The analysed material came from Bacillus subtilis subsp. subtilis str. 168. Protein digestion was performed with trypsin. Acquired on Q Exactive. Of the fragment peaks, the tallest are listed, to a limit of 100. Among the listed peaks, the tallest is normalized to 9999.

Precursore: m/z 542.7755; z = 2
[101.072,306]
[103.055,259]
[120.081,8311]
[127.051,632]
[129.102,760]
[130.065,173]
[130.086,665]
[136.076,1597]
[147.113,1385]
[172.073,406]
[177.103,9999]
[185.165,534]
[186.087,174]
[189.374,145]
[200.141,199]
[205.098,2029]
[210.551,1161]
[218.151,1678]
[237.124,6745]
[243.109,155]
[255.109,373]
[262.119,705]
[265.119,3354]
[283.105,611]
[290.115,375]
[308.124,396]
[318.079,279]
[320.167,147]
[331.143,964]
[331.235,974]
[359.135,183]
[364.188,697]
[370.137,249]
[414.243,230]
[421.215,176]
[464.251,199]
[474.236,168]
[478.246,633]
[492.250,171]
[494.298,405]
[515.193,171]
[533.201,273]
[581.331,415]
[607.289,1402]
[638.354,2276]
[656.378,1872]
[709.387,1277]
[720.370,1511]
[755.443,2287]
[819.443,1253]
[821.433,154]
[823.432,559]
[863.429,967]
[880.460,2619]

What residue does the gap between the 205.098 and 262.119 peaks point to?
Observed 57.021, residue mass 57.021, matched to glycine (G).

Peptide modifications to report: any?
No, none to report.

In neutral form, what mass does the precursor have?
Neutral mass = 2 × (m/z − 1.00728) = 1083.536 Da.

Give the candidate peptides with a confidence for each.
GFGNAGSYLAK
Certainty: 99%

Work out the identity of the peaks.
147.113 is y1 | 218.151 is y2 | 331.235 is y3 | 494.298 is y4 | 581.331 is y5 | 638.354 is y6 | 709.387 is y7 | 823.432 is y8 | 880.460 is y9 | 205.098 is b2 | 262.119 is b3 | 129.102 is y1-H2O | 130.086 is y1-NH3 | 200.141 is y2-H2O | 863.429 is y9-NH3 | 359.135 is b4-NH3 | 177.103 is a2 | 172.073 is int GN | 186.087 is int NA | 243.109 is int GNA | 290.115 is int GSY-H2O | 308.124 is int GSY | 364.188 is int SYL | 120.081 is imm F | 136.076 is imm Y

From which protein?
Cryptic catabolic NAD-specific glutamate dehydrogenase GudB (gudB, P50735), residues 231 to 241.

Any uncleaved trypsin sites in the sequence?
No, none.